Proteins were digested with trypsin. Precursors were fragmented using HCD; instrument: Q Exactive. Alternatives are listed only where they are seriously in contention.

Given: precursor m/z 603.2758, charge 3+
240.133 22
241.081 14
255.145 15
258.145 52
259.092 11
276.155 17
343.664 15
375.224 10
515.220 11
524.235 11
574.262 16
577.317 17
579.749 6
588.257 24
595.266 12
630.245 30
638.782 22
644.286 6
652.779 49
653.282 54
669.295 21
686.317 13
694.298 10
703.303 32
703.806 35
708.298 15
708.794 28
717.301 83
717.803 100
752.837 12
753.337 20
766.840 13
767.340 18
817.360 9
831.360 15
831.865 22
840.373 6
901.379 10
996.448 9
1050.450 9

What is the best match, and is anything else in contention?
#1 ERERDMTQEEEVEK 0.99

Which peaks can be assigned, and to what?
717.803 is b11^2 13C, 717.301 is b11^2, 653.282 is b10^2 13C, 258.145 is y2-18, 652.779 is b10^2, 708.794 is b11-17^2, 588.257 is b9^2, 831.865 is b13^2 13C, 669.295 is b5-17, 753.337 is y12-18^2 13C, 767.340 is b12^2 13C, 276.155 is y2, 343.664 is b5^2, 708.298 is b11-18^2, 831.360 is b13^2, 241.081 is internal EE-18, 766.840 is b12^2, 686.317 is b5, 752.837 is y12-18^2, 515.220 is b8-17^2, 259.092 is internal EE, 901.379 is b7-17, 375.224 is y3, 817.360 is b6, 579.749 is b9-17^2

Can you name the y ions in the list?
y2 and y3.

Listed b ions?
b5, b6, b9, b10, b11, b12 and b13.

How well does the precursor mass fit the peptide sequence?
Theoretical m/z = 603.2757, thus error = +0.1 ppm.

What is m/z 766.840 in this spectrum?
m/z 766.840 represents b12^2, namely the first 12 residues (ERERDMTQEEEV), charge 2+.